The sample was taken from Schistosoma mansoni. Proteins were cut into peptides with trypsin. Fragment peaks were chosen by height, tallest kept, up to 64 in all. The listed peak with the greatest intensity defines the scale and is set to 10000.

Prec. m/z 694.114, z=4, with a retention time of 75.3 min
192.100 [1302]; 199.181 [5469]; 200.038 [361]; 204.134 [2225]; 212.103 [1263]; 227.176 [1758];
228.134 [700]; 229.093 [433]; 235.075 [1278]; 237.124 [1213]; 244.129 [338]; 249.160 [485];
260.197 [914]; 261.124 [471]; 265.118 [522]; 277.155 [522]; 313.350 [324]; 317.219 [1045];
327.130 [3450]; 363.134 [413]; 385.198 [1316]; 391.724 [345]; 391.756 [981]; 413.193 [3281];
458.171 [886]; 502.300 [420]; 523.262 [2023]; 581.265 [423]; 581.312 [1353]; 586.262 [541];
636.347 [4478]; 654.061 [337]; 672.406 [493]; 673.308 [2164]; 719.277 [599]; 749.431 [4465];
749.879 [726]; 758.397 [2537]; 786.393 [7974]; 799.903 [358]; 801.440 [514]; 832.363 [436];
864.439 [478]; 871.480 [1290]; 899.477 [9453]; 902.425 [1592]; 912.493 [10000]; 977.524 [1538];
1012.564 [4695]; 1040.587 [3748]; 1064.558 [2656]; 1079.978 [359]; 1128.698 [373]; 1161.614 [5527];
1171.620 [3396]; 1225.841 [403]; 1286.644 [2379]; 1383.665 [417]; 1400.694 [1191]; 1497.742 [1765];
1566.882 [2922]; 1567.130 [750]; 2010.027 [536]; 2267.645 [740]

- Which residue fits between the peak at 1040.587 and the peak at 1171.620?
  Here the gap is 131.033, a match for methionine (M) with its residue mass of 131.040.

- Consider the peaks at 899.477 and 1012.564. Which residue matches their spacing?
  Here the gap is 113.087, a match for leucine or isoleucine (L/I) with its residue mass of 113.084.

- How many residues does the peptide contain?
  23 residues long.

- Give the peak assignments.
  199.181 -> int IL-CO | 212.103 -> int PN | 227.176 -> int IL | 237.124 -> int YT-CO | 249.160 -> int YI-CO | 261.124 -> int PY | 265.118 -> int YT | 277.155 -> int YI | 327.130 -> int PND | 385.198 -> a4 | 413.193 -> b4 | 458.171 -> int PNDM | 523.262 -> y4 | 586.262 -> int PNDMK | 636.347 -> y5 | 673.308 -> b6 | 749.431 -> y6 | 758.397 -> a7 | 786.393 -> b7 | 799.903 -> y13++ | 871.480 -> a8 | 899.477 -> b8 | 912.493 -> y7 | 1012.564 -> b9 | 1040.587 -> y8 | 1171.620 -> y9 | 1286.644 -> y10 | 1383.665 -> y11-NH3 | 1400.694 -> y11 | 1497.742 -> y12

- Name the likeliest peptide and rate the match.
  * GAFHPYILIYTPNDMKYILNYAR (confidence 0.90)
Likely interfering peptide: AGVPSLDNFLDKL, charge 2, m/z 694.87; its peaks: 228.134 -> b3 | 260.197 -> y2 | 977.524 -> y8 | 1064.558 -> y9 | 1161.614 -> y10